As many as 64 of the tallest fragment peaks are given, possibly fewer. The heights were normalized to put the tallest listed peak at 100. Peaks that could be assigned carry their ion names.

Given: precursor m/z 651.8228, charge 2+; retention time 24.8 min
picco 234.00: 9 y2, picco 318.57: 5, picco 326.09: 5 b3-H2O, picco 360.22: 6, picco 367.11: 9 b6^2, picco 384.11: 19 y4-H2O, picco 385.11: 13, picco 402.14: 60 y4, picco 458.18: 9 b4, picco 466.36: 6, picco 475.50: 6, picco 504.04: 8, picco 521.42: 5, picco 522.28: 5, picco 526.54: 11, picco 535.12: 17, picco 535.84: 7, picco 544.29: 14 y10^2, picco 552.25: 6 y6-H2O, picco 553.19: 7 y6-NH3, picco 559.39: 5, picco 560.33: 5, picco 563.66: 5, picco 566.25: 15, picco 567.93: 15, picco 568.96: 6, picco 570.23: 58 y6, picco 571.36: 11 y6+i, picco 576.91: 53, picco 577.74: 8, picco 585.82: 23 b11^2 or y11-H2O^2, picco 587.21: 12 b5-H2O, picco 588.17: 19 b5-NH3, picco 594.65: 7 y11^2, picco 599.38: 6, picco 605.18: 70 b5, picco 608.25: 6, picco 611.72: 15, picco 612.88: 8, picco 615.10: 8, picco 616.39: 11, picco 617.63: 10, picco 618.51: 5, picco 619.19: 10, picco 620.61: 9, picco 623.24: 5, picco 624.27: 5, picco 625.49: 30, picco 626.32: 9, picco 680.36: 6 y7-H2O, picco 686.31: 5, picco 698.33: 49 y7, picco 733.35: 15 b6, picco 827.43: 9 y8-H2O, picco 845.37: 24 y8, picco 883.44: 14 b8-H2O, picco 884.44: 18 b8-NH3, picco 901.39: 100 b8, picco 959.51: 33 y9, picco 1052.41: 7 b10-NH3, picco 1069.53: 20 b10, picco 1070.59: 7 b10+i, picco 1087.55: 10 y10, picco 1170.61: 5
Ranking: {"NTQNFKPAPATN": "near certain"}
PTMs: none
Molecular formula: C56H87N17O19
Monoisotopic mass: 1301.6364 Da
Intensity explained: 65%
Cleavages seen: 8 of 11
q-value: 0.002
Order not shown by the fragments: P7-A8, P9-A10, T11-N12

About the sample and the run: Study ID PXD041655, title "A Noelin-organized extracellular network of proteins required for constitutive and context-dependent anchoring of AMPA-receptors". Organisms in this study: Mus musculus and Rattus norvegicus. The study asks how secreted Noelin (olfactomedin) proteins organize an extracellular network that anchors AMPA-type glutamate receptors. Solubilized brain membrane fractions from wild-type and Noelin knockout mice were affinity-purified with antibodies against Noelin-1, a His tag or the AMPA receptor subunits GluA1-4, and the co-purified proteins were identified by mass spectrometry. Conditions of this sample: method: Orbitrap Elite, nanoLC-MS/MS, CID top-10, positive; genotype: Noelin-1/2/3 triple knockout; treatment: affinity purification with anti-GluA1-4 antibody mix. Proteins were proteolysed with trypsin. Fragmentation mode: CID. The fragment scans are low resolution (about ±0.5 m/z).